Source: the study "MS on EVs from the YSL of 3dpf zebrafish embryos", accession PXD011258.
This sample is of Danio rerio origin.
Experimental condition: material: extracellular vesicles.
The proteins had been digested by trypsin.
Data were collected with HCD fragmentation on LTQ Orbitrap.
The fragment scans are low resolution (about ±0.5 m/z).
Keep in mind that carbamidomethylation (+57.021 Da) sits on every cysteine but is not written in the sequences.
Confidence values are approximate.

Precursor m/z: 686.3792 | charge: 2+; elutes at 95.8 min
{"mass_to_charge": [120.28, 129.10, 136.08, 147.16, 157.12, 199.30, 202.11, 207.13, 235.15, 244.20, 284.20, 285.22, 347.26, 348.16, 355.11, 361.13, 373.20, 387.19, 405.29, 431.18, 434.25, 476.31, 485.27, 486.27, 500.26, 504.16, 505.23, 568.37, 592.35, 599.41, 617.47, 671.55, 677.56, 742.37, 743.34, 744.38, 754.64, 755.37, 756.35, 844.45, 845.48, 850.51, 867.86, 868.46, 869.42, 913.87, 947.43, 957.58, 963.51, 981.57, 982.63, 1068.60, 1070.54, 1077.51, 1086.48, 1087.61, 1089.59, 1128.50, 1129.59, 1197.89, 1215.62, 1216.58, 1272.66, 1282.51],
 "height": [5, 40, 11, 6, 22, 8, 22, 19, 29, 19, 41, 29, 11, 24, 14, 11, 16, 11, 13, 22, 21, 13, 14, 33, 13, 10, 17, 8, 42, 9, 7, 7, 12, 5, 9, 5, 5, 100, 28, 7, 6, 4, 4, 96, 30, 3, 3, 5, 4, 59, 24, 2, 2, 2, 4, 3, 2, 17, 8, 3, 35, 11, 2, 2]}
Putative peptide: GVSFLLYSASVTK (prob. 0.99)
Elemental formula: C64H102N14O19; Precursor mass error: -0.5 ppm; Share of listed intensity explained: 66%; Bond coverage: 10 of 12; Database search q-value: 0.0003; Source protein: BOS complex subunit NOMO1 (nomo, X1WEJ6); Residues: 223-235; Taxon: Danio rerio; Neutral mass: 1370.744 Da; Order taken from the database: G1-V2, V11-T12
Assignments: 129.10 is a2, 136.08 is Imm-Y, 147.16 is y1, 157.12 is b2, 244.20 is b3, 347.26 is y3, 373.20 is b4-H2O, 434.25 is y4, 476.31 is a5, 486.27 is b5-H2O, 504.16 is b5, 505.23 is y5, 592.35 is y6, 599.41 is b6-H2O or y11-H2O++, 617.47 is b6, 677.56 is precursor-H2O++, 755.37 is y7, 756.35 is y7 iso1, 850.51 is y8-H2O, 868.46 is y8, 869.42 is y8 iso1, 963.51 is y9-H2O, 981.57 is y9, 982.63 is y9 iso1, 1128.50 is y10, 1129.59 is y10 iso1, 1215.62 is y11, 1216.58 is y11 iso1